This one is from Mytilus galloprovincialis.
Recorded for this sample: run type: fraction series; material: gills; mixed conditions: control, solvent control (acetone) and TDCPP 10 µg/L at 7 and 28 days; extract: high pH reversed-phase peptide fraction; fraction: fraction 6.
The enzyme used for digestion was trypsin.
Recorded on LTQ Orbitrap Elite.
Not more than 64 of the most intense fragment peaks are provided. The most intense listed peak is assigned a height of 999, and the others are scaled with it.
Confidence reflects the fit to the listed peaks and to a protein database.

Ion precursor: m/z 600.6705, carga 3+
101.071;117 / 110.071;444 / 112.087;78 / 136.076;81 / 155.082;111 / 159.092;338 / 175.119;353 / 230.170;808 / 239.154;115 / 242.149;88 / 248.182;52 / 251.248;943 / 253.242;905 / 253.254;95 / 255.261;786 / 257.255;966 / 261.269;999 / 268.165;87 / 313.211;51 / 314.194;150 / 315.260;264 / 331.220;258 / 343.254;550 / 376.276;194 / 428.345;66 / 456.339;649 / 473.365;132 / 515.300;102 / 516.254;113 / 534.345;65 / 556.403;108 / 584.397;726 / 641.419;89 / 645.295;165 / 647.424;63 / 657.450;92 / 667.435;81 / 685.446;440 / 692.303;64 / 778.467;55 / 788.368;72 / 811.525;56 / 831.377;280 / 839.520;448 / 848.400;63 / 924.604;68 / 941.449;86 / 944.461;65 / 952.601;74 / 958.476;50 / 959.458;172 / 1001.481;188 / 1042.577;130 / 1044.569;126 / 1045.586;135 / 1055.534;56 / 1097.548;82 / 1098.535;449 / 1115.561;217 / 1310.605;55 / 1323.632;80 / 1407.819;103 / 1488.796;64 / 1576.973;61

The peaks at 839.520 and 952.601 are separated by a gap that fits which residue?
The gap comes to 113.081. The residue that fits is leucine or isoleucine (L/I), residue mass 113.084.

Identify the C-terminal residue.
R, arginine.

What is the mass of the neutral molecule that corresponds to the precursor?
M = (m/z − 1.00728) × 3 = 1798.990 Da.

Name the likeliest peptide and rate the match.
[+229.1629]-IIQTPGLWESDRR
Est. probability: 0.99

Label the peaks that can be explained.
intact tag (230.170), b3 (584.397), b2 (456.339), b1 (343.254), y9-NH3 (1098.535), b6 (839.520), b4 (685.446), y1 (175.119), imm. W (159.092), y6-NH3 (831.377), a1 (315.260), y2 (331.220), y9 (1115.561), y8-NH3 (1001.481), y5-NH3 (645.295), y2-NH3 (314.194), imm. Q (101.071), y4-NH3 (516.254), int. PG (155.082), a3 (556.403), a4 (657.450), int. IQ (242.149), int. PGL (268.165), y9-H2O (1097.548), b4-H2O (667.435), imm. R-NH3 (112.087), b7 (952.601), a7 (924.604), a2 (428.345), y7-NH3 (944.461), y6 (848.400), a6 (811.525), y2-H2O (313.211)

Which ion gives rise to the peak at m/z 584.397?
m/z 584.397 = b3; the first 3 residues (IIQ), charge 1+.

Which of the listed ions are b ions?
b1, b2, b3, b4, b6 and b7.

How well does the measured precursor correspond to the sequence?
theoretical_mz=600.6704; error=+0.2 ppm.